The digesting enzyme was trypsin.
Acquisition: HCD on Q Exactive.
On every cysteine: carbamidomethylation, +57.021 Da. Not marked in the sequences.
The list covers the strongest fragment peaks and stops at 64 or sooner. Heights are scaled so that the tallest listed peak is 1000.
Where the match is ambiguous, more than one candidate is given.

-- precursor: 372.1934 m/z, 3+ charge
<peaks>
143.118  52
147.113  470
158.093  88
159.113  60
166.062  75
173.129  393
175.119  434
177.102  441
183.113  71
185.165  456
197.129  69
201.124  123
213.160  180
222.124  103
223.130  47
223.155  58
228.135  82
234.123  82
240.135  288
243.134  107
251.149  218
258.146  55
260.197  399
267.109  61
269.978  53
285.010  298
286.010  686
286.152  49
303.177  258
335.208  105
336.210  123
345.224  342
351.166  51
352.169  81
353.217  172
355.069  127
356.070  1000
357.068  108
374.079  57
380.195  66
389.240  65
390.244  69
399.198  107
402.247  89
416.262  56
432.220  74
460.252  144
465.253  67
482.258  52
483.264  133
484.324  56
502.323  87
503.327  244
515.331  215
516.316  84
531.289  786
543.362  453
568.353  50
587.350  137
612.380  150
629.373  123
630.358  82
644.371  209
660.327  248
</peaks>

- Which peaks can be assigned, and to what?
  175.119 is y1 +R, 303.177 is y2 +Q, 432.220 is y3 +E, 531.289 is y4 +V, 660.327 is y5 +E, 399.198 is y6 2+ +H, 158.093 is y1-NH3, 286.152 is y2-NH3, 177.102 is a2, 380.195 is LHE internal

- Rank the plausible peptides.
  1. GFLHEVEQR: 99%

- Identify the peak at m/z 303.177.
  m/z 303.177 = y2; the last 2 residues (QR), charge 1+.

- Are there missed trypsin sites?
  No site was missed.